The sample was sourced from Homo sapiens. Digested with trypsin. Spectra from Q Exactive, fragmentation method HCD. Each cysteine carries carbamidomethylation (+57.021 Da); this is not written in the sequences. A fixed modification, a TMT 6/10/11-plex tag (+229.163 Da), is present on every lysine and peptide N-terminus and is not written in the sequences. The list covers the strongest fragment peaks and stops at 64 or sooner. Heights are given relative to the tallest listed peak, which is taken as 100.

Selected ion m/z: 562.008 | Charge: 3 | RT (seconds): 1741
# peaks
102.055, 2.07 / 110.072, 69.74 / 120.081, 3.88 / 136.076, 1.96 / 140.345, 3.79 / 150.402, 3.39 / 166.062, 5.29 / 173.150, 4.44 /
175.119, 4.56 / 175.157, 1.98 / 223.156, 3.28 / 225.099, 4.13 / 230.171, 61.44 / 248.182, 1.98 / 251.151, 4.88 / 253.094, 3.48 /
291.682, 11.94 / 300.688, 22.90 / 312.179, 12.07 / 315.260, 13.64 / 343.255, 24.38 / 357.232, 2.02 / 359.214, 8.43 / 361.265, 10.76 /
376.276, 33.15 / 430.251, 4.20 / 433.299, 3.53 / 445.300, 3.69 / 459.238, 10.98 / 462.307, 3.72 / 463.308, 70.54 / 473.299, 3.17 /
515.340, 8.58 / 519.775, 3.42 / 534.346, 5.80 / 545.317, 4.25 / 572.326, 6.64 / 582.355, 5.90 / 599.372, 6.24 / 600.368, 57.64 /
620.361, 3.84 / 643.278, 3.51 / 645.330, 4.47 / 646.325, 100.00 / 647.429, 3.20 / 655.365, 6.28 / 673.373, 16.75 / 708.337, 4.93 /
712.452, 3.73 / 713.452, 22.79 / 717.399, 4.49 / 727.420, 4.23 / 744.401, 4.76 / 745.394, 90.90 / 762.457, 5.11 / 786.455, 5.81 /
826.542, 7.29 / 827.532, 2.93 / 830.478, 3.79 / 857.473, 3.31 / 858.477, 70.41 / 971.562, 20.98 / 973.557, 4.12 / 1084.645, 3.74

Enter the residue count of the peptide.
It has 11 residues.

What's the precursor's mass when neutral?
The value is 1683.002 Da, the product of (m/z − 1.00728) and 3.

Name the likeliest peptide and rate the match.
EATDVIIIHSK (99%)

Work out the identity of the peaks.
| m/z | ion |
|---|---|
| 102.06 | imm. E |
| 110.07 | imm. H |
| 223.16 | y(2)-H2O²⁺ |
| 225.10 | internal HS |
| 230.17 | whole tag |
| 251.15 | internal IH |
| 291.68 | y(3)-H2O²⁺ |
| 300.69 | y(3)²⁺ |
| 357.23 | y(4)²⁺ |
| 359.21 | b(1) |
| 376.28 | y(1) |
| 430.25 | b(2) |
| 445.30 | y(2)-H2O |
| 463.31 | y(2) |
| 582.36 | y(3)-H2O |
| 600.37 | y(3) |
| 646.33 | b(4) |
| 713.45 | y(4) |
| 717.40 | a(5) |
| 745.39 | b(5) |
| 826.54 | y(5) |
| 830.48 | a(6) |
| 858.48 | b(6) |
| 971.56 | b(7) |
| 1084.65 | b(8) |

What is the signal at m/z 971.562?
At m/z 971.562: b(7), corresponding to the first 7 residues (EATDVII), charge 1+.

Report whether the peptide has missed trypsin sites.
None.